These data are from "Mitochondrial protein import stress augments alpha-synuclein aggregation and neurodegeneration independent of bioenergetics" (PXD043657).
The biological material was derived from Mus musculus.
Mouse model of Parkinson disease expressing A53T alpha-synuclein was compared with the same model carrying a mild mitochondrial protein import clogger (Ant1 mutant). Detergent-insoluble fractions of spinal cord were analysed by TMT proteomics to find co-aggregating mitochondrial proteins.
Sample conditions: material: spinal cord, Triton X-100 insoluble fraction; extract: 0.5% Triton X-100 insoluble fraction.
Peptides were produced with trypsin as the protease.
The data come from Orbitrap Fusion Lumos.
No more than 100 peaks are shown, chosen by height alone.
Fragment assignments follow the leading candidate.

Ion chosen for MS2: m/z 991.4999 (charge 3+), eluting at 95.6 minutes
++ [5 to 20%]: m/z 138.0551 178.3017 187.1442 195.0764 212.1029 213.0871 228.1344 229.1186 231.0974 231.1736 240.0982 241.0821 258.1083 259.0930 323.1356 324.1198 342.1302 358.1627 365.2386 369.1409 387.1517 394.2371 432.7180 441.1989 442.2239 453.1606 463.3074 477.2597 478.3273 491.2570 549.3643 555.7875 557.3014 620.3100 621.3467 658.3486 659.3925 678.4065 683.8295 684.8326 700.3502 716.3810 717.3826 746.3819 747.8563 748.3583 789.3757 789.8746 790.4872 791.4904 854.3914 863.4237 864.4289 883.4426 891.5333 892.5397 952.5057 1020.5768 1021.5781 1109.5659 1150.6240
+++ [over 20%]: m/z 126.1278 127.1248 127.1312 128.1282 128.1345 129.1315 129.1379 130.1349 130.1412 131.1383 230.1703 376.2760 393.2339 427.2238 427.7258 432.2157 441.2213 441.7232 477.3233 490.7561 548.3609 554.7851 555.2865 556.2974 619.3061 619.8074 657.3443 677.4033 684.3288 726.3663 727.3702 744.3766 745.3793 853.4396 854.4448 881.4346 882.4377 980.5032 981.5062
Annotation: 126.1278: tag reporter, 127.1248: tag reporter, 127.1312: tag reporter, 128.1282: tag reporter, 128.1345: tag reporter, 129.1315: tag reporter, 129.1379: tag reporter, 130.1349: tag reporter, 130.1412: tag reporter, 131.1383: tag reporter, 213.0871: internal-TE-H2O, 228.1344: internal-VQ, 229.1186: internal-EV, 230.1703: cleaved tag, 231.0974: internal-TE, 231.1736: cleaved tag M+1, 240.0982: internal-QE-H2O, 241.0821: internal-EE-H2O, 258.1083: internal-QE, 259.0930: internal-EE, 358.1627: internal-EVE, 365.2386: a1, 369.1409: internal-QEE-H2O, 376.2760: y1, 387.1517: internal-QEE, 393.2339: b1, 394.2371: b1 M+1, 432.2157: b5-H2O²⁺, 432.7180: b5-H2O²⁺ M+1, 441.2213: b5²⁺, 441.7232: b5²⁺ M+1, 442.2239: b5²⁺ M+2, 477.3233: y2, 478.3273: y2 M+1, 490.7561: b6²⁺, 491.2570: b6²⁺ M+1, 548.3609: y3, 549.3643: y3 M+1, 554.7851: b7²⁺, 555.2865: b7²⁺ M+1, 555.7875: b7²⁺ M+2, 556.2974: b2, 557.3014: b2 M+1, 619.3061: b8²⁺, 619.8074: b8²⁺ M+1, 620.3100: b8²⁺ M+2, 657.3443: b3, 658.3486: b3 M+1, 659.3925: y4-H2O, 677.4033: y4, 678.4065: y4 M+1, 683.8295: b9²⁺, 716.3810: a4, 717.3826: a4 M+1, 726.3663: b4-H2O, 727.3702: b4-H2O M+1, 744.3766: b4, 745.3793: b4 M+1, 746.3819: b4 M+2, 747.8563: b10²⁺, 748.3583: b10²⁺ M+1, 789.3757: b11-H2O²⁺, 789.8746: b11-NH3²⁺, 790.4872: y5, 791.4904: y5 M+1, 853.4396: a5, 854.3914: b12-NH3²⁺, 854.4448: a5 M+1, 863.4237: b5-H2O, 864.4289: b5-H2O M+1, 881.4346: b5, 882.4377: b5 M+1, 883.4426: b5 M+2, 891.5333: y6, 892.5397: y6 M+1, 952.5057: a6, 980.5032: b6, 981.5062: b6 M+1, 1020.5768: y7, 1021.5781: y7 M+1
Peptide candidates: {"(tmt)-YYTSHVQEEQTEVEETIEATK(tmt)": "99%"}
Chemical formula: C124[13C]8H204N28[15N]2O47; Error: +2.5 ppm; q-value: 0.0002; Source protein: Neurofilament light polypeptide (Nefl, P08551); Residues: 443-463; Taxon: Mus musculus; Stretches of unproven order: T11-E14